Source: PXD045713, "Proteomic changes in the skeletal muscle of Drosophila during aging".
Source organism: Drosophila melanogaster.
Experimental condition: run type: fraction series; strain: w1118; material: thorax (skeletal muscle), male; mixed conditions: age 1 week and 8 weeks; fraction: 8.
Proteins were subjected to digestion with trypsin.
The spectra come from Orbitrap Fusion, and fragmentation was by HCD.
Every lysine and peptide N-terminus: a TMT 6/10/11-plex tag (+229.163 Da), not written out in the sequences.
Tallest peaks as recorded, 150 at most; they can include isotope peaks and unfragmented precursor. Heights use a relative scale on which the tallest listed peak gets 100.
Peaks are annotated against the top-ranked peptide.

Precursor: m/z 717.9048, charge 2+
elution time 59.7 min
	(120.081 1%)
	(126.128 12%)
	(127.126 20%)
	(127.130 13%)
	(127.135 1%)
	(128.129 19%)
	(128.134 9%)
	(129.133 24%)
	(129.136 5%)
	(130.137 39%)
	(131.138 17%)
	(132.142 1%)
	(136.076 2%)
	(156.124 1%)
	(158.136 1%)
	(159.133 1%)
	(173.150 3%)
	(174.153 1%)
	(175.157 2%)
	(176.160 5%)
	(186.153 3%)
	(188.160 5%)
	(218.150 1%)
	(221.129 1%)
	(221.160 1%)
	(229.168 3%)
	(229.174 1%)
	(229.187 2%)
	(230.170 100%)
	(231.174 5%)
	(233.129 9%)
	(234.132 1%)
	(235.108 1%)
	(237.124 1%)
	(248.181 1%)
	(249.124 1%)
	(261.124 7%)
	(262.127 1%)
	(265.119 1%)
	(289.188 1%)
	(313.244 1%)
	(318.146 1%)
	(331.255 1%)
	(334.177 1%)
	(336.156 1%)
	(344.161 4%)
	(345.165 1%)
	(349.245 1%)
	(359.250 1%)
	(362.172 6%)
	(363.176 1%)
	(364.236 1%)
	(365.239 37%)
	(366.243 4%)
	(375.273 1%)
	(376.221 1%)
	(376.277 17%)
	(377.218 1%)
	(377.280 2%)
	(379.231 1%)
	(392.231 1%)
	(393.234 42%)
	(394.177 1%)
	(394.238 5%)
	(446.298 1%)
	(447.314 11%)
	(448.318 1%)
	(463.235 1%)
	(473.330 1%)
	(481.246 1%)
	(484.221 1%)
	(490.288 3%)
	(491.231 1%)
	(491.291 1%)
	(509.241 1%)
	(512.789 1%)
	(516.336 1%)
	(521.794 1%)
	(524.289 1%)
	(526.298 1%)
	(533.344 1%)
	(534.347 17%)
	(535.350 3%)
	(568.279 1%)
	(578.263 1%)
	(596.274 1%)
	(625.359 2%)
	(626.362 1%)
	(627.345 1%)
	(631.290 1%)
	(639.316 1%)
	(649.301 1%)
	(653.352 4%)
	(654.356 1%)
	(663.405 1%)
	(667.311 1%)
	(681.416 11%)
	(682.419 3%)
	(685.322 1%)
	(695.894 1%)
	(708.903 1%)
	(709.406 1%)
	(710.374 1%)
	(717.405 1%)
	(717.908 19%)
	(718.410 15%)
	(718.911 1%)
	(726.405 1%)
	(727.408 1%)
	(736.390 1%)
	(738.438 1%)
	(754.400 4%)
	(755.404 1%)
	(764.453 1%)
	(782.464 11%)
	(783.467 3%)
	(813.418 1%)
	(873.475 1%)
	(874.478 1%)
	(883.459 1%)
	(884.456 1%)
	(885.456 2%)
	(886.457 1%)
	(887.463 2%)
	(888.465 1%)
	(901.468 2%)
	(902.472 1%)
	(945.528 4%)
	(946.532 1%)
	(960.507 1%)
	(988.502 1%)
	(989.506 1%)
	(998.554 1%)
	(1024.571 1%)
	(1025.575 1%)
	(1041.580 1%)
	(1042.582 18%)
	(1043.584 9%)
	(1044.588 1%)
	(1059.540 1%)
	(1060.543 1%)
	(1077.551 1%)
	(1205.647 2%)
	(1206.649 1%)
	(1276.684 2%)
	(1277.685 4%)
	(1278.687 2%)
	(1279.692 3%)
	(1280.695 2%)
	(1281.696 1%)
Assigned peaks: 376.277 -> y1, 447.314 -> y2, 534.347 -> y3, 681.416 -> y4, 782.464 -> y5, 945.528 -> y6, 1042.582 -> y7, 521.794 -> y7(2+), 393.234 -> b1, 490.288 -> b2, 653.352 -> b3, 754.400 -> b4, 901.468 -> b5, 988.502 -> b6, 1059.540 -> b7, 359.250 -> y1-NH3, 516.336 -> y3-H2O, 663.405 -> y4-H2O, 764.453 -> y5-H2O, 1024.571 -> y7-H2O, 512.789 -> y7-H2O(2+), 736.390 -> b4-H2O, 883.459 -> b5-H2O, 365.239 -> a1, 625.359 -> a3, 726.405 -> a4, 873.475 -> a5, 960.507 -> a6, 708.903 -> precursor-H2O(2+), 717.908 -> precursor(2+), 221.129 -> int(TF-CO), 233.129 -> int(PY-CO), 235.108 -> int(FS), 237.124 -> int(YT-CO), 249.124 -> int(TF), 261.124 -> int(PY), 265.119 -> int(YT), 318.146 -> int(TFS-H2O), 336.156 -> int(TFS), 344.161 -> int(PYT-H2O), 362.172 -> int(PYT), 509.241 -> int(PYTF), 596.274 -> int(PYTFS), 667.311 -> int(PYTFSA), 120.081 -> immonium F, 136.076 -> immonium Y, 230.170 -> cleaved tag, 126.128 -> reporter, 127.126 -> reporter, 127.130 -> reporter, 127.135 -> reporter, 128.129 -> reporter, 128.134 -> reporter, 129.133 -> reporter, 129.136 -> reporter, 130.137 -> reporter, 131.138 -> reporter, 132.142 -> reporter 13C, 231.174 -> cleaved tag 13C, 234.132 -> int(PY-CO) 13C, 262.127 -> int(PY) 13C, 345.165 -> int(PYT-H2O) 13C, 363.176 -> int(PYT) 13C, 366.243 -> a1 13C, 377.280 -> y1 13C, 394.238 -> b1 13C, 448.318 -> y2 13C, 491.291 -> b2 13C, 535.350 -> y3 13C, 626.362 -> a3 13C, 654.356 -> b3 13C, 682.419 -> y4 13C, 709.406 -> precursor-H2O(2+) 13C, 718.410 -> precursor(2+) 13C, 718.911 -> precursor(2+) 13C2, 727.408 -> a4 13C, 755.404 -> b4 13C, 783.467 -> y5 13C, 874.478 -> a5 13C, 902.472 -> b5 13C, 946.532 -> y6 13C, 989.506 -> b6 13C, 1025.575 -> y7-H2O 13C, 1043.584 -> y7 13C, 1044.588 -> y7 13C2, 1060.543 -> b7 13C
Best candidate: YPYTFSAK
Confidence: 0.99
Molecular formula: C64[13C]8H105N11[15N]2O17
Monoisotopic mass: 1433.7960 Da
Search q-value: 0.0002
Protein's organism: Drosophila melanogaster
Observed mass: 1433.795 Da
Order not shown by the fragments: none